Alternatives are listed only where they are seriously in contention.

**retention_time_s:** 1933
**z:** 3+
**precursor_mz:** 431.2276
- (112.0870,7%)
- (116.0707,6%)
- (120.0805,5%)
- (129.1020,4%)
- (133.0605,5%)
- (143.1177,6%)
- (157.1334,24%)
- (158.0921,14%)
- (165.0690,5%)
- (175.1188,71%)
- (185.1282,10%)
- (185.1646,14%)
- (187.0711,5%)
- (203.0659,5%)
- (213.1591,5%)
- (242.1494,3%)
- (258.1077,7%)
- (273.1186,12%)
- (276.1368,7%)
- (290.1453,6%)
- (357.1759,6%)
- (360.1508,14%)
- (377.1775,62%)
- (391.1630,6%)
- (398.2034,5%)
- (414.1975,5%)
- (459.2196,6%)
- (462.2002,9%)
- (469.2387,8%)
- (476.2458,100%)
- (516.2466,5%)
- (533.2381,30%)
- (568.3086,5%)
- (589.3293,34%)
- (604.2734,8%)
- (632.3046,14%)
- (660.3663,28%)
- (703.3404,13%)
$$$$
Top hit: M(ox)KDAAVAIVSDR
Match probability: 0.99
Also possible: -
Modified residues: oxidation on M1; Chemical formula: C53H94N16O19S; Calculated monoisotopic mass: 1290.6602 Da; Precursor error: +0.6 ppm; Matched intensity: 92%; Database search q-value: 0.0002; Measured neutral mass: 1290.661 Da
Peaks accounted for:
112.0870 immonium R-NH3
157.1334 int. AI-CO
158.0921 y1-NH3
175.1188 y1
185.1282 int. AI
185.1646 int. IV-CO
187.0711 int. DA
203.0659 int. SD
213.1591 int. IV
242.1494 int. AAV
258.1077 int. DAA
273.1186 y2-NH3
276.1368 b2
290.1453 y2
357.1759 int. DAAV
360.1508 y3-NH3
377.1775 y3
391.1630 b3
398.2034 b4-CH4SO
459.2196 y4-NH3
462.2002 b4
469.2387 b5-CH4SO
476.2458 y4
533.2381 b5
568.3086 b6-CH4SO
589.3293 y5
632.3046 b6
660.3663 y6
703.3404 b7

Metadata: Sample origin: Synechococcus elongatus PCC 7942 = FACHB-805. Sample details: strain: PCC 7942; material: isolated thylakoid membranes; genotype: wild type; medium: BG11; treatment: growth light (40 µmol photons m-2 s-1); time: 14 days. Digested with trypsin. Analysis was carried out on Q Exactive.